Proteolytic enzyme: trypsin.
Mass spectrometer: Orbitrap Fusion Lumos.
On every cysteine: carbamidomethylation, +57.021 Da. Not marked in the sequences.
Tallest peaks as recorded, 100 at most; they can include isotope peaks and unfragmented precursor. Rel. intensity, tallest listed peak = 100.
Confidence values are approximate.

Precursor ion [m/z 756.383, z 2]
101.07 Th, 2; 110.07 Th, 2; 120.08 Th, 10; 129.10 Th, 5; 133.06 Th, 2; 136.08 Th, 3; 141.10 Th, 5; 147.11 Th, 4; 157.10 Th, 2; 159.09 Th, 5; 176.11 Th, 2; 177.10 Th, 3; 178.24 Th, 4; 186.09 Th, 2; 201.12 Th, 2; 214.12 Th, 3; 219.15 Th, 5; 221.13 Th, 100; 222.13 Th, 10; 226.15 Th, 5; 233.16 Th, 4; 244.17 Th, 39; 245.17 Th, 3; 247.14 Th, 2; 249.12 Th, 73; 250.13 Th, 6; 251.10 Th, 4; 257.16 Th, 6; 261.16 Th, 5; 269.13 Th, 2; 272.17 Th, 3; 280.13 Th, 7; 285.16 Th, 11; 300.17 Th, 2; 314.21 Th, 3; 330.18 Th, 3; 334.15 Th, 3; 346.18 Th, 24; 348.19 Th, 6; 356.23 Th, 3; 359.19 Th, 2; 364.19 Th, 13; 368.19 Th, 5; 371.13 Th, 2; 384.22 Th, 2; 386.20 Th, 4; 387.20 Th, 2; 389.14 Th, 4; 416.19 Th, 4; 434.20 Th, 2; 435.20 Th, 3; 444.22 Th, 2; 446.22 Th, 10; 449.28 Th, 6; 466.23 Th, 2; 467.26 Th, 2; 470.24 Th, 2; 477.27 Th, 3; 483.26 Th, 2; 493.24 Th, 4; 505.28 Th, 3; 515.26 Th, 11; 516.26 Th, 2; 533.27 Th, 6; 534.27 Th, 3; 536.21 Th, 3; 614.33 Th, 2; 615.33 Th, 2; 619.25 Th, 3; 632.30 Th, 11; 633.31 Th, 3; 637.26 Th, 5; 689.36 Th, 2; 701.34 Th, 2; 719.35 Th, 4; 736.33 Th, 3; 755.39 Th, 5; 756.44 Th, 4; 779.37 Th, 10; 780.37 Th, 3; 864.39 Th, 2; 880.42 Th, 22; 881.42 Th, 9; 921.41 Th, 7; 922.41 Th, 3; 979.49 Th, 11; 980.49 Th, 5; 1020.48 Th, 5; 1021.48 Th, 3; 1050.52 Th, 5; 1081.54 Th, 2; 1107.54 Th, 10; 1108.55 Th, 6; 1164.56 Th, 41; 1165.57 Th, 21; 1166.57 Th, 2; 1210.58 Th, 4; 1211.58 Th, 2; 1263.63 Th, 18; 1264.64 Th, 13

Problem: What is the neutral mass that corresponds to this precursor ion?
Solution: 1510.751 Da, which is the difference m/z − 1.00728 multiplied by 2.

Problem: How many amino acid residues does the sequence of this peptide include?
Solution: Its length is 14 residues.

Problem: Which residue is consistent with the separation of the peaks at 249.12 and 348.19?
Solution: Delta = 99.07; match: valine (V) (residue mass 99.07).

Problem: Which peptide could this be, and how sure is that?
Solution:
1. TFVGGAVTFWSDPK, probability 99%

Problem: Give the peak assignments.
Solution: 221.13 = a(2), 249.12 = b(2), 1164.56 = y(11), 244.17 = y(2), 880.42 = y(7), 1165.57 = y(11) isotope, 1263.63 = y(12), 1264.64 = y(12) isotope, 632.30 = y(5), 515.26 = b(6)-H2O, 285.16 = internal VGGA, 979.49 = y(8), 446.22 = y(4), 1107.54 = y(10), 779.37 = y(6), 222.13 = a(2) isotope, 120.08 = F immonium, 881.42 = y(7) isotope, 533.27 = b(6), 1108.55 = y(10) isotope, 348.19 = b(3), 250.13 = b(2) isotope, 980.49 = y(8) isotope, 129.10 = y(1)-H2O, 1050.52 = y(9), 219.15 = internal FV-CO, 226.15 = y(2)-H2O, 159.09 = W immonium, 389.14 = internal WSD, 147.11 = y(1), 534.27 = internal VTFW, 330.18 = b(3)-H2O, 633.31 = y(5) isotope, 536.21 = internal FWSD, 214.12 = internal VGG, 505.28 = a(6), 245.17 = y(2) isotope, 334.15 = internal FW, 435.20 = internal TFW, 780.37 = y(6) isotope, 359.19 = y(3), 186.09 = internal GGA, 444.22 = b(5)-H2O, 614.33 = b(7)-H2O, 247.14 = internal FV, 371.13 = internal WSD-H2O, 201.12 = internal VT, 516.26 = b(6)-H2O isotope, 615.33 = b(7)-H2O isotope, 1166.57 = y(11) 2nd isotope, 157.10 = internal VG

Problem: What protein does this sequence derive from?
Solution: Outer membrane protein beta-barrel domain-containing protein (CLI71_09310, A0A246ETZ5), residues 38 to 51; number of other genes with the same peptide: 6.

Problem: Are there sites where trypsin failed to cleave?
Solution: None were missed.

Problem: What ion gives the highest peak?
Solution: Peak at m/z 221.13, assigned a(2): the first 2 residues (TF), charge 1+, minus CO.

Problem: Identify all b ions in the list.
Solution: b2, b3 and b6.